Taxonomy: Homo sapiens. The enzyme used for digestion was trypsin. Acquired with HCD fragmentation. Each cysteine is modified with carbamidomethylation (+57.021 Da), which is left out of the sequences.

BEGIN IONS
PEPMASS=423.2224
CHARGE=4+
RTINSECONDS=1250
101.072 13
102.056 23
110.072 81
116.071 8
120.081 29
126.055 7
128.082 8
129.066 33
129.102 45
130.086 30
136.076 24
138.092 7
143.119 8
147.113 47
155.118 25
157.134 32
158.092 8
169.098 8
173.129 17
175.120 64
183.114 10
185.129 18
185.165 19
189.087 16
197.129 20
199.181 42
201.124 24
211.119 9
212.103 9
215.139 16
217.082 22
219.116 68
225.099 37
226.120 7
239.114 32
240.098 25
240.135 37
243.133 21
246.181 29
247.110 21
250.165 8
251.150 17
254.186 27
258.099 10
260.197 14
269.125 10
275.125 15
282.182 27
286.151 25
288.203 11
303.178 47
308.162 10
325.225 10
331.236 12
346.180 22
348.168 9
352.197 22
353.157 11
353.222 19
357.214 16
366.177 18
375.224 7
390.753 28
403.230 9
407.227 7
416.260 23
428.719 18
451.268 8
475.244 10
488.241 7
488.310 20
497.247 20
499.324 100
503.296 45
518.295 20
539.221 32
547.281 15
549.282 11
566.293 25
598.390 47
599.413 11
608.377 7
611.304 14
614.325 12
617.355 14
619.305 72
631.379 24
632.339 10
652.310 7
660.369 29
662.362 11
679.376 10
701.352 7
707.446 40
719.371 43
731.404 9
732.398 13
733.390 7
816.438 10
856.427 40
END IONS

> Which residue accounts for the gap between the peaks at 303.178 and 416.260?
Spacing 113.082 -> leucine or isoleucine (L/I), residue mass 113.084.

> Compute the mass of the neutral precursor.
The value is 1688.860 Da, the product of (m/z − 1.00728) and 4.

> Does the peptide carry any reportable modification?
No.

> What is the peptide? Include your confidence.
QQLVDLHHSESLQR
Estimated confidence: 99%

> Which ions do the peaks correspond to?
110.072 H immonium; 175.120 y1; 303.178 y2; 503.296 y4; 719.371 y6; 856.427 y7; 239.114 b2-H2O; 566.293 b5-H2O; 240.098 b2-NH3; 286.151 y7^3; 102.056 E immonium; 416.260 y3; 352.197 b3-H2O; 497.247 y8^2; 428.719 y7^2; 366.177 internal DLH; 611.304 y10^2; 101.072 a1; 614.325 y5-H2O; 632.339 y5; 816.438 b7-H2O; 308.162 y5-NH3^2; 475.244 internal LHHS; 679.376 b6-H2O; 451.268 b4-H2O; 158.092 y1-NH3; 488.241 y8-H2O^2

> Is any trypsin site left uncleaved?
None were missed.

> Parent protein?
Centrosomal protein of 152 kDa (CEP152, O94986), residues 341 to 354.

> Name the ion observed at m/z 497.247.
The peak at m/z 497.247 is assigned to y8^2, which represents the last 8 residues (HHSESLQR), charge 2+.

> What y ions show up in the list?
y1, y2, y3, y4, y5, y6, y7, y8 and y10.